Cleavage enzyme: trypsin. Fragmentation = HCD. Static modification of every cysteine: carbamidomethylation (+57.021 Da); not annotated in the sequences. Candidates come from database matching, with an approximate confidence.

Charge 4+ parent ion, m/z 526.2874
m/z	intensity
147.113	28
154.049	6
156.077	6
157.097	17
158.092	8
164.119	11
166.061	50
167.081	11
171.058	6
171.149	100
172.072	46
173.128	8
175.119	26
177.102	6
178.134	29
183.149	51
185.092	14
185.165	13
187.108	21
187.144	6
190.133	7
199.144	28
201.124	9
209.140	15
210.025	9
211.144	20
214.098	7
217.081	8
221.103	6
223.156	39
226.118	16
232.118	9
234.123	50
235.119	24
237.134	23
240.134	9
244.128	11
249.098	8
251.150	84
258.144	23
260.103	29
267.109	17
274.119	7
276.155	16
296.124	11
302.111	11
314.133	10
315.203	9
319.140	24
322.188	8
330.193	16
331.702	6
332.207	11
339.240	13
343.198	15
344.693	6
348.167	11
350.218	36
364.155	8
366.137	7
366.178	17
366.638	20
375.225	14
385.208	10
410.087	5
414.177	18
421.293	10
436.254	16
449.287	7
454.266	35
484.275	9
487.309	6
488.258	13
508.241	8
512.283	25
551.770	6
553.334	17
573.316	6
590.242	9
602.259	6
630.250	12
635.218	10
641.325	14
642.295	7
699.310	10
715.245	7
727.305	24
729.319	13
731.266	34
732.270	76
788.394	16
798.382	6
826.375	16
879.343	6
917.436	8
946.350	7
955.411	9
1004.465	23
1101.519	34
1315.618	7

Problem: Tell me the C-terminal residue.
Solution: The residue is lysine (K).

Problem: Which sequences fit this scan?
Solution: VVLHPIKDVPSEFEHVEK
Reliability: secure

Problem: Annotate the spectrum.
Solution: y1 (147.11); y2 (276.16); y3 (375.23); y4 (512.28); y5 (641.33); y6 (788.39); y7 (917.44); y8 (1004.47); y9 (1101.52); y11 (1315.62); b2 (199.14); b4 (449.29); y2-H2O (258.14); a2 (171.15); a4 (421.29)

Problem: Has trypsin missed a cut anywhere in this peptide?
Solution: Cleavage was missed after K7, for a total of 1.

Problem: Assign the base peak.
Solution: The annotation at m/z 171.149 is a2, which stands for the first 2 residues (VV), charge 1+, minus CO.

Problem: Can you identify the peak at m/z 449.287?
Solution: Peak m/z 449.287 -> b4: the first 4 residues (VVLH), charge 1+.

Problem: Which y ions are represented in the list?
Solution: y1, y2, y3, y4, y5, y6, y7, y8, y9 and y11.